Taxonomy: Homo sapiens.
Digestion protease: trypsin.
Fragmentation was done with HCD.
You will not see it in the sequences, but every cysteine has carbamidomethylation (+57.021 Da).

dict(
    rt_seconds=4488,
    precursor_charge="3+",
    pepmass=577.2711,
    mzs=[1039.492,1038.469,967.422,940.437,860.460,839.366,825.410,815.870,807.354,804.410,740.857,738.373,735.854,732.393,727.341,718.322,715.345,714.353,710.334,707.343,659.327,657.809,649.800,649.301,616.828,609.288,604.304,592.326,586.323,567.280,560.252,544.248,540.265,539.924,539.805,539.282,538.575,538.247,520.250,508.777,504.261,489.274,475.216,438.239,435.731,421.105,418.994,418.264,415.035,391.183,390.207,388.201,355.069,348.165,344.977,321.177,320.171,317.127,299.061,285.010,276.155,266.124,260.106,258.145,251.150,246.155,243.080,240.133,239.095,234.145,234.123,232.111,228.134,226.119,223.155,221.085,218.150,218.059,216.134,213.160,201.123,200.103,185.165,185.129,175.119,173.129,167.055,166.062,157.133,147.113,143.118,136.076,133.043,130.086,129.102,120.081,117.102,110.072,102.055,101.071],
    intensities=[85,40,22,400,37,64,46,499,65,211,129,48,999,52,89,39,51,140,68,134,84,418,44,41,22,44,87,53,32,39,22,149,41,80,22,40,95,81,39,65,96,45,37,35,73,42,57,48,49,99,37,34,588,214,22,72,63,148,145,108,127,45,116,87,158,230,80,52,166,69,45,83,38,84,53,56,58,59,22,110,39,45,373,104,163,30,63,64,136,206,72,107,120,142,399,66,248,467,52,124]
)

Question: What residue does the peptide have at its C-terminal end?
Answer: R, that is, arginine.

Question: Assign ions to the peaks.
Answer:
| m/z | ion |
|---|---|
| 101.071 | imm(Q) |
| 102.055 | imm(E) |
| 110.072 | imm(H) |
| 120.081 | imm(F) |
| 133.043 | imm(C(cam)) |
| 175.119 | y1 |
| 232.111 | a2 |
| 246.155 | y2 |
| 260.106 | b2 |
| 317.127 | b3 |
| 435.731 | y7(2+) |
| 504.261 | y8(2+) |
| 544.248 | y13(3+) |
| 649.301 | y10-17(2+) |
| 649.800 | y10-17(2+) M+1 |
| 657.809 | y10(2+) |
| 707.343 | y11(2+) |
| 714.353 | y6 |
| 727.341 | y12-17(2+) |
| 735.854 | y12(2+) |
| 807.354 | y13-17(2+) |
| 815.870 | y13(2+) |

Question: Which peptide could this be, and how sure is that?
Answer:
#1 VCGVCFHRPQNEAR	very high, 99%